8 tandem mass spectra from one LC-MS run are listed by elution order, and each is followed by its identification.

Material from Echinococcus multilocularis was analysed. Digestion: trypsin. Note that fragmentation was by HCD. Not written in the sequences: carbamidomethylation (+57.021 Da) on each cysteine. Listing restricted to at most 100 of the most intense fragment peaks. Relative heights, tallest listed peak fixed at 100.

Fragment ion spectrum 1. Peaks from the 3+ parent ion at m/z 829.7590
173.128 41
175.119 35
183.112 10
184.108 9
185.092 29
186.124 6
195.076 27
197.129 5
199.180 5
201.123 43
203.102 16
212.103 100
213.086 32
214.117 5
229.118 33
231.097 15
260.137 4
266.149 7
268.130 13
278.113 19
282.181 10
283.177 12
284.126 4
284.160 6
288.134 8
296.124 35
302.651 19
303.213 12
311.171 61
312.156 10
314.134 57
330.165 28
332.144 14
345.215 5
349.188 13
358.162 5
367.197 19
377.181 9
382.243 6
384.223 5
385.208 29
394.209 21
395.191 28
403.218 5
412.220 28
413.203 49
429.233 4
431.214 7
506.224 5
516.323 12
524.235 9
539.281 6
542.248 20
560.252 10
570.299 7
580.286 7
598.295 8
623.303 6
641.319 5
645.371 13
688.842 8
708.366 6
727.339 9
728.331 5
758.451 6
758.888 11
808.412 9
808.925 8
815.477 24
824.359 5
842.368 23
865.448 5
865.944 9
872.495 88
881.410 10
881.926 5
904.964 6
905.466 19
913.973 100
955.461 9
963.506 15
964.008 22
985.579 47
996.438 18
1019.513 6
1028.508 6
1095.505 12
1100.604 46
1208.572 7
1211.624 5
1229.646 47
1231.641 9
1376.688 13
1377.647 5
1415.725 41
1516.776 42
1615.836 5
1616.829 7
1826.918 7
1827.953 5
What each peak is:
int. PN 212.103
y16++ 913.973
y8+ 872.495
int. VPN 311.171
b3-H2O+ 314.134
b4-H2O+ 413.203
y9+ 985.579
y11+ 1229.646
y10+ 1100.604
int. TV 201.123
y13+ 1516.776
y12+ 1415.725
int. TV-CO 173.128
y1+ 175.119
int. VE 229.118
b2-H2O+ 213.086
int. PNVT 412.220
int. TVE 330.165
y7+ 815.477
y17++ 13C 964.008
b5-H2O+ 542.248
y16-NH3++ 905.466
a2+ 203.102
b2+ 231.097
y17++ 963.506
b3+ 332.144
y5+ 645.371
y4+ 516.323
y2+ 303.213
y13++ 758.888
int. TV-H2O 183.112
int. TVE-H2O 312.156
b5+ 560.252
y15++ 13C 865.944
int. PN-CO 184.108
int. PNVTWE 727.339
int. PNVTW 598.295
int. TW 288.134
b4+ 431.214
y16+ 1826.918
y14+ 13C 1616.829
y6+ 758.451
y18-NH3++ 1019.513
y16-H2O++ 904.964
int. NV-CO 186.124
y12++ 708.366
a4+ 403.218
y15++ 865.448
y11-H2O+ 1211.624
int. NV 214.117
int. VP 197.129
y14+ 1615.836
b6-H2O+ 641.319
int. EDI 358.162
int. TVEV 429.233
int. TW-CO 260.137
Peptide: ETTVEVPNVTWEDIGGLENVKR selected as M+2
Match probability: 99%

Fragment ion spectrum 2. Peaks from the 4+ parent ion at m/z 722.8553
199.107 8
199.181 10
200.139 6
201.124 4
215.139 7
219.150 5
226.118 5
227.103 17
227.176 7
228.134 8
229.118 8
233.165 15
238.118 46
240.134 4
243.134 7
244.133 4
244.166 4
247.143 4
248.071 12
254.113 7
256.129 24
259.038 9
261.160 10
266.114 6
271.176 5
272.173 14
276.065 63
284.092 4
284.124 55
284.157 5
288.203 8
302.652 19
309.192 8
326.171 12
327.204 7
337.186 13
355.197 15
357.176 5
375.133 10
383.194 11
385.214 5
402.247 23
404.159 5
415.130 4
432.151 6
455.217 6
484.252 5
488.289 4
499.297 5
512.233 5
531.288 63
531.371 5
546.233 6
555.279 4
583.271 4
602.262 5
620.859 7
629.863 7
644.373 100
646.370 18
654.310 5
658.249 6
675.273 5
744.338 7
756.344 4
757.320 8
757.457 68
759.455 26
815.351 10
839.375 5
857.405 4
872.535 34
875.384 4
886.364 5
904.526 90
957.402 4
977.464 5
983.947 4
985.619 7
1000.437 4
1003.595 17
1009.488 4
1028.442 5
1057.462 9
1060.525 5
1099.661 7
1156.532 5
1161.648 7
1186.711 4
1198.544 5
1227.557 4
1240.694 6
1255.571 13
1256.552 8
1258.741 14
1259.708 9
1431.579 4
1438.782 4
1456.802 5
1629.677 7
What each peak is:
y5+ 644.373
y7+ 904.526
y6+ 757.457
b2+ 276.065
y4+ 531.288
int. GPE 284.124
int. TPG-H2O 238.118
int. TPG 256.129
y3+ 402.247
int. PE 227.103
y8+ 1003.595
int. PGTV 355.197
int. FL-CO 233.165
int. PEV 326.171
a2+ 248.071
int. VGPE 383.194
int. LL-CO 199.181
b3+ 375.133
int. FL 261.160
b15++ 815.351
b20-NH3++ 1057.462
b7+ 757.320
int. NL 228.134
int. PT 199.107
int. EV 229.118
y2+ 288.203
int. LE 243.134
y11-H2O++ 620.859
y10+ 1161.648
b15+ 1629.677
int. LL 227.176
y11++ 629.863
int. LE-CO 215.139
int. NL-CO 200.139
int. PEVE 455.217
b4+ 432.151
int. GPE-H2O 266.114
y11-H2O+ 1240.694
b6+ 658.249
y2-NH3+ 271.176
b8+ 886.364
int. LEN 357.176
a4+ 404.159
int. VF-CO 219.150
b10+ 1028.442
y3-NH3+ 385.214
y13+ 1456.802
a10+ 1000.437
b13+ 1431.579
int. TV 201.124
int. VF 247.143
b9+ 957.402
Peptide: DCVGPEVEAACKDPTPGTVFLLENLR selected as M+1
Match probability: 99%

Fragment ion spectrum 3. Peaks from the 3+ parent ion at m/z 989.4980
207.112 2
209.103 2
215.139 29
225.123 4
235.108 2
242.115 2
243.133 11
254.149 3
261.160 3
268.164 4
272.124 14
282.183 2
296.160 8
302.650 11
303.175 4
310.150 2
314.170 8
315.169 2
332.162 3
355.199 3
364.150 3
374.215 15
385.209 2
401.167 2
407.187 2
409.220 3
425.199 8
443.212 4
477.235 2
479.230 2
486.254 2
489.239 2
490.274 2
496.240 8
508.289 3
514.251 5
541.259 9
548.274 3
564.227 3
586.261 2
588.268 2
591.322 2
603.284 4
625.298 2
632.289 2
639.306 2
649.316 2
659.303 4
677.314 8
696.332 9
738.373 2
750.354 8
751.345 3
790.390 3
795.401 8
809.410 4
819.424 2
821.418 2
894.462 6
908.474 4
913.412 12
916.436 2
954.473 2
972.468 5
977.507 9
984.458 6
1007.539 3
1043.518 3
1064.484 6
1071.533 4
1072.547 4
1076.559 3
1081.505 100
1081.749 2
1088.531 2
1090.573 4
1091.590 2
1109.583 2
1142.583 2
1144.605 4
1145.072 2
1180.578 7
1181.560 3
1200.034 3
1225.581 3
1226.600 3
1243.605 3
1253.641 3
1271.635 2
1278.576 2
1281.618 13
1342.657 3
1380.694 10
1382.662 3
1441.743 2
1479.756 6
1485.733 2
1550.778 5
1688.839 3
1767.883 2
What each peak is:
y9+ 1081.505
a2+ 215.139
y3+ 374.215
int. AEA 272.124
y11+ 1281.618
y7+ 913.412
b2+ 243.133
y12+ 1380.694
y9++ 541.259
b5-H2O+ 496.240
y6+ 750.354
b4-H2O+ 425.199
b6+ 677.314
b3-H2O+ 296.160
b3+ 314.170
y10+ 1180.578
y8+ 984.458
y13+ 1479.756
y9-NH3+ 1064.484
b5+ 514.251
y14+ 1550.778
y21++ 1144.605
y5+ 603.284
b2-H2O+ 225.123
b4+ 443.212
b6-H2O+ 659.303
y2+ 303.175
int. VPA 268.164
b7+ 790.390
int. EAY 364.150
int. VTHA 409.220
int. PAY 332.162
y4+ 489.239
int. EAYL 477.235
int. AY 235.108
a6+ 649.316
int. AY-CO 207.112
int. THA 310.150
int. IAEA 385.209
a5+ 486.254
int. HA 209.103
int. PAYF 479.230
y5-NH3+ 586.261
b14+ 1485.733
Peptide: EIAEAYLGTEVTHAVVTVPAYFNDAQR selected as M+2
Match probability: 99%

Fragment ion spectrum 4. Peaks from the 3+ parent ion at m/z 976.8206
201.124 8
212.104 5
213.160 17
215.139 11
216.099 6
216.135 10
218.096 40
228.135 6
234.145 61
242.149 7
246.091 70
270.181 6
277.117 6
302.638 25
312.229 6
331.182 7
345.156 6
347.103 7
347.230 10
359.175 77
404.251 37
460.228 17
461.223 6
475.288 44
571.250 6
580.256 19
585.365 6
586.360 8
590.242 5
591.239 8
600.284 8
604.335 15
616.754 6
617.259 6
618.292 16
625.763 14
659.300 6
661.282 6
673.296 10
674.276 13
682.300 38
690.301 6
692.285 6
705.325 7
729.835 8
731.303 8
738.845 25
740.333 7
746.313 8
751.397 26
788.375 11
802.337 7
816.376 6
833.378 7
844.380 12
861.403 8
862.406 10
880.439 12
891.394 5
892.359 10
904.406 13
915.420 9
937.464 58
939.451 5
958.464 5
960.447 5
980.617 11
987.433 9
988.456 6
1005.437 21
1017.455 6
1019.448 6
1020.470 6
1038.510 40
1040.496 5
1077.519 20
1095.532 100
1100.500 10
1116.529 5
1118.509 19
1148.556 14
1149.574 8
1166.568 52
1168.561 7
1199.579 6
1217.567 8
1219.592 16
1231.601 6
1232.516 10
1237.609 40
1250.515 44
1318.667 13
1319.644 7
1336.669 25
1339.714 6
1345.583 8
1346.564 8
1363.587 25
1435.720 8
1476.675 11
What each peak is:
y11+ 1095.532
y2+ 234.145
y9+ 937.464
y12+ 1166.568
y5+ 475.288
y13+ 1237.609
y10+ 1038.510
y4+ 404.251
y7+ 751.397
y14+ 1336.669
y11-H2O+ 1077.519
y9-H2O++ 460.228
int. LV 213.160
y13-H2O+ 1219.592
y6+ 604.335
y12-H2O+ 1148.556
y14-H2O+ 1318.667
y8+ 880.439
int. IT 215.139
y3+ 347.230
y2-H2O+ 216.135
int. IS 201.124
int. VAA 242.149
y14-NH3+ 1319.644
int. ADC 347.103
b6-NH3+ 617.259
int. EF 277.117
int. VVA 270.181
int. LVV 312.229
int. SQ 216.099
Peptide: NM(ox)ITGTSQADCAILVVAAGTGEFEAGISK selected as M+1
Match probability: 85%
Other contenders: none of these (confidence 15%)

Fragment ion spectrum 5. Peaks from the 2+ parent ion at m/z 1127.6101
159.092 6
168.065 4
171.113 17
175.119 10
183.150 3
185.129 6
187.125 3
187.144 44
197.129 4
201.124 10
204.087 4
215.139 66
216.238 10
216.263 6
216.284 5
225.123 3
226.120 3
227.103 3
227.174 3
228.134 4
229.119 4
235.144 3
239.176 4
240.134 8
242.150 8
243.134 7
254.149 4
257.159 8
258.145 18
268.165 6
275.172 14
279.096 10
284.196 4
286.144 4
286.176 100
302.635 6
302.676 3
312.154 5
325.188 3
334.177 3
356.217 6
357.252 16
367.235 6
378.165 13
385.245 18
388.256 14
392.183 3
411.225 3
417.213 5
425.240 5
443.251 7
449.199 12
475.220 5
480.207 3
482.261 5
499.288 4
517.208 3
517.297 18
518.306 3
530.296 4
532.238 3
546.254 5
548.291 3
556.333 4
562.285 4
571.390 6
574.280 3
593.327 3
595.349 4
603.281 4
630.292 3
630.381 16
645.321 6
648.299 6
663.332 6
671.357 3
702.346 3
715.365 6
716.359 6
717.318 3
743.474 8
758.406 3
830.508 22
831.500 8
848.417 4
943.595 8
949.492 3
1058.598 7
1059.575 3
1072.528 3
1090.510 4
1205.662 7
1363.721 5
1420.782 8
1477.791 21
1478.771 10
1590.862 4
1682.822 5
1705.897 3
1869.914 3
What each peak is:
b3+ 286.176
b2+ 215.139
a2+ 187.144
y7+ 830.508
y14+ 1477.791
b4+ 385.245
y4+ 517.297
y2-NH3+ 258.145
int. AV 171.113
y5+ 630.381
a4+ 357.252
y2+ 275.172
y3+ 388.256
int. VYD 378.165
int. YD 279.096
int. IS 201.124
y2-H2O+ 257.159
int. IQ 242.150
y6+ 743.474
y13+ 1420.782
y8+ 943.595
y10+ 1205.662
int. SLLE 443.251
y9+ 1058.598
int. LE 243.134
b3-H2O+ 268.165
b6+ 663.332
b6-H2O+ 645.321
int. IA 185.129
b4-H2O+ 367.235
int. LLE 356.217
y12+ 1363.721
y4-H2O+ 499.288
int. LGG 228.134
y15+ 1590.862
b2-H2O+ 197.129
int. DL 229.119
int. IAV 284.196
b5-H2O+ 530.296
int. AVY 334.177
y16+ 1705.897
int. LE-H2O 225.123
int. LL 227.174
int. YDL 392.183
b7-H2O+ 758.406
Peptide: TIAVYDLGGGTFDISLLEIQK selected as M+1
Match probability: 99%

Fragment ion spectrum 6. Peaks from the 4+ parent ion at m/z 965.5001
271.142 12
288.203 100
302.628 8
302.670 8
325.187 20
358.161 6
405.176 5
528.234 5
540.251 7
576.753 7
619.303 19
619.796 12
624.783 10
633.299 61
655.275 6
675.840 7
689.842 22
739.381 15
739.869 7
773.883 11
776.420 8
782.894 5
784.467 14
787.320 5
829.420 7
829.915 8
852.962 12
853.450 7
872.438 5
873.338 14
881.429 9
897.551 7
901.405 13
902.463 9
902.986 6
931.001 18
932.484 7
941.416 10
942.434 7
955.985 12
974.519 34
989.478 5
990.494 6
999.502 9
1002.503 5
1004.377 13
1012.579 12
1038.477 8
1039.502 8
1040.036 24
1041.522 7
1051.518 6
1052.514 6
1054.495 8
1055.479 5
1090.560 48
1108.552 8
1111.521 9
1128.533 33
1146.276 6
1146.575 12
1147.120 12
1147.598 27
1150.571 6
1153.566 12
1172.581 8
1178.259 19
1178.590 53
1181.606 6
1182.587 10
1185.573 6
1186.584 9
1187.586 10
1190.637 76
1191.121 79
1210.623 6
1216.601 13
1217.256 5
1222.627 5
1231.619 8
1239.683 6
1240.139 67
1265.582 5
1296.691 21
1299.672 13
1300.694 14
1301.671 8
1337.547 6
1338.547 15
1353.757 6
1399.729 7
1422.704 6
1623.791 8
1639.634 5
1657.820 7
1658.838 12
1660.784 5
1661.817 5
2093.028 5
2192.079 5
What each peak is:
y2+ 288.203
y22++ 1190.637
y23++ 1240.139
b11++ 633.299
y32+++ 13C 1178.590
y20++ 1090.560
y18++ 974.519
b10+ 1128.533
y19++ 1040.036
b12++ 689.842
y24++ 1296.691
b3+ 325.187
y32+++ 1178.259
y17++ 931.001
b13++ 739.381
b8+ 901.405
y15++ 852.962
y21++ 1147.120
y10+ 1146.575
b14-H2O++ 773.883
b11-NH3++ 624.783
y8+ 902.463
b16-NH3++ 881.429
b10-NH3+ 1111.521
y23-NH3++ 1231.619
y22-H2O++ 1181.606
b18-NH3++ 990.494
b11+ 1265.582
b14++ 782.894
Peptide: LPNPNYSDLNHLVSLTMSGVTTSLRFPGQLNSDLR selected as M+2
Match probability: 90%

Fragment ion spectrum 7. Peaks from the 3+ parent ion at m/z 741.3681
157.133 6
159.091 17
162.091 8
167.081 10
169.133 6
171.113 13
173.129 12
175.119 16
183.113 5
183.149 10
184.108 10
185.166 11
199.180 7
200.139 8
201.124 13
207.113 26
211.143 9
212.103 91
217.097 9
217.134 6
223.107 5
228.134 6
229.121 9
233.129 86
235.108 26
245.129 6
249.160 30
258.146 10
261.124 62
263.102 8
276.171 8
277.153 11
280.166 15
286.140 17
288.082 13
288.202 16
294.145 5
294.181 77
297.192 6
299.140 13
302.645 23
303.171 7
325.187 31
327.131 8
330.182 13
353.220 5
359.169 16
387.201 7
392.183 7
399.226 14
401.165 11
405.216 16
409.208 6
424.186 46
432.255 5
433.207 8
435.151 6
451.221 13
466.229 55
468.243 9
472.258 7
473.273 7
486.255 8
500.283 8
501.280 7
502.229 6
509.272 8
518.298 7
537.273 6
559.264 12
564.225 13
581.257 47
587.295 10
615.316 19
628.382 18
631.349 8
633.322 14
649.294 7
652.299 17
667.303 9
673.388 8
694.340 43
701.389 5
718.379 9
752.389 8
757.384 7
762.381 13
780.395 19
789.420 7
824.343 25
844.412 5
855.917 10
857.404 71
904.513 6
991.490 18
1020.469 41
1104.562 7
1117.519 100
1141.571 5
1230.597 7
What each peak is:
y9+ 1117.519
int. PN 212.103
int. PY-CO 233.129
y2+ 294.181
y7+ 857.404
int. PY 261.124
y4+ 466.229
y5+ 581.257
int. PYY 424.186
y6+ 694.340
y8+ 1020.469
int. PNL 325.187
a2+ 207.113
b2+ 235.108
b7+ 780.395
b6-H2O+ 615.316
b9+ 991.490
int. GLD 286.140
int. PYYID 652.299
int. FPN 359.169
b4+ 405.216
int. LGLD 399.226
b6+ 633.322
int. SL 201.124
int. YY-CO 299.140
int. DGD 288.082
y5-NH3+ 564.225
b3-H2O+ 330.182
b7-H2O+ 762.381
int. LG 171.113
int. SL-CO 173.129
y9++ 559.264
y2-NH3+ 277.153
int. IDGD 401.165
int. SLG 258.146
int. LP-CO 183.149
int. PN-CO 184.108
b2-H2O+ 217.097
int. LD 229.121
int. LP 211.143
b5-H2O+ 500.283
int. GLDF 433.207
y2-H2O+ 276.171
int. NL-CO 200.139
int. YY 327.131
int. DF 263.102
b4-H2O+ 387.201
b5+ 518.298
y3-NH3+ 392.183
int. FPNL 472.258
y10+ 1230.597
y8-NH3++ 502.229
y3+ 409.208
int. FP 245.129
int. DGDF 435.151
int. FP-CO 217.134
int. NL 228.134
int. LPYY 537.273
int. SL-H2O 183.113
Peptide: FSLGLDFPNLPYYIDGDFK selected as M+1
Match probability: 99%

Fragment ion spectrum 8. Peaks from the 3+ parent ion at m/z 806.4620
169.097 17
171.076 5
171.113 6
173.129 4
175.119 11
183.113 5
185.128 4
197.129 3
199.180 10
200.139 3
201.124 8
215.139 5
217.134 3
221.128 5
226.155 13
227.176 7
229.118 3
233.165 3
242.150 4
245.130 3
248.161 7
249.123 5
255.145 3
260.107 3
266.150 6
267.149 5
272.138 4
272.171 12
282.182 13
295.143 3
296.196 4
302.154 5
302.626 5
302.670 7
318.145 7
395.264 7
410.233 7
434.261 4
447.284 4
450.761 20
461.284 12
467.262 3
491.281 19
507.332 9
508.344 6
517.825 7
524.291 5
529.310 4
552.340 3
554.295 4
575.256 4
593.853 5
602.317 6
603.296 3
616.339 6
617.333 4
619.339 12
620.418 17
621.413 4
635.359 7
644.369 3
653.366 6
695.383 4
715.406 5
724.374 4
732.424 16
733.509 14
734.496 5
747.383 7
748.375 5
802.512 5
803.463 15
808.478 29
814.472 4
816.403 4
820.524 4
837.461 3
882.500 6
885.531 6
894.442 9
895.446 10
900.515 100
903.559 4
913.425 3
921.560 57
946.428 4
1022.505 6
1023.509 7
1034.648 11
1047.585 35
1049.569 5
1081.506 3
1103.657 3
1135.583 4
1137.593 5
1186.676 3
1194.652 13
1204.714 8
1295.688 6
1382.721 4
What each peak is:
y9+ 900.515
b9+ 921.560
y10+ 1047.585
b8+ 808.478
y9++ 450.761
y5+ 491.281
int. PKPALL 620.418
int. PA 169.097
y7+ 732.424
y8+ 803.463
int. PK 226.155
y11+ 1194.652
int. PAL 282.182
b9++ 461.284
y6+ 619.339
b10+ 1034.648
int. LL-CO 199.180
int. PKPAL 507.332
b12-H2O+ 1204.714
int. LS 201.124
b10++ 517.825
int. LL 227.176
int. PALL 395.264
y2+ 248.161
y6-NH3+ 602.317
b2+ 171.113
y9-H2O+ 882.500
y12+ 1295.688
y7-NH3+ 715.406
int. FF-CO 267.149
int. TF 249.123
int. TF-CO 221.128
int. LS-H2O 183.113
b3+ 302.154
y10++ 524.291
b9-H2O+ 903.559
int. LQ 242.150
int. AL 185.128
y13+ 1382.721
b7+ 695.383
y4+ 434.261
int. LS-CO 173.129
int. PALQGS 554.295
int. FP 245.130
b11-H2O+ 1103.657
int. PALQG 467.262
int. FP-CO 217.134
b5-H2O++ 255.145
int. FF 295.143
b11-H2O++ 552.340
Peptide: LGMPKPALLLSTFFPALQGSVTK selected as M+1
Match probability: 99%